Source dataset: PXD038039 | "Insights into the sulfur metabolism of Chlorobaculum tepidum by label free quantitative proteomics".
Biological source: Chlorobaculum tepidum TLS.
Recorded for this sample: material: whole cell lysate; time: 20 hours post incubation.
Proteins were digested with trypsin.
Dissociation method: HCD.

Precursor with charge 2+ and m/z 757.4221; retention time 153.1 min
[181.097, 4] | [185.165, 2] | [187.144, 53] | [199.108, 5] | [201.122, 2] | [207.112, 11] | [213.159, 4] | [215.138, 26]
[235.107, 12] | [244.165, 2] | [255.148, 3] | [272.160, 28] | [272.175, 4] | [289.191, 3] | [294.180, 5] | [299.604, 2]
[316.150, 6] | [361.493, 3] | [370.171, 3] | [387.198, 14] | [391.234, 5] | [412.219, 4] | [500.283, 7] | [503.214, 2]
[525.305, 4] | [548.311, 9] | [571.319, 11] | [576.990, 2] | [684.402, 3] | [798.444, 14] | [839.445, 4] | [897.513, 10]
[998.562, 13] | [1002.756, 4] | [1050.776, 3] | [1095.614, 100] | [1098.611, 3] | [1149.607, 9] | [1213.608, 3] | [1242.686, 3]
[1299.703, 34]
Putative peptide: TIGFPTVNLALPDR
Certainty: very strong
Molecular formula: C69H112N18O20
Precursor mass error: -0.3 ppm
Bond coverage: 10 of 13
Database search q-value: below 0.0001
Protein: Riboflavin biosynthesis protein (ribF, Q8KFS8)
Protein's organism: Chlorobaculum tepidum
Order not shown by the fragments: T1-I2, P12-R14
Matched peaks: {"387.198": "y3", "500.283": "y4", "571.319": "y5", "684.402": "y6", "798.444": "y7", "897.513": "y8", "998.562": "y9", "1095.614": "y10", "548.311": "y10 2+", "1242.686": "y11", "1299.703": "y12", "215.138": "b2", "272.160": "b3", "370.171": "y3-NH3", "187.144": "a2", "244.165": "a3", "181.097": "internal PT-H2O", "199.108": "internal PT", "201.122": "internal TV", "412.219": "internal PTVN", "525.305": "internal PTVNL"}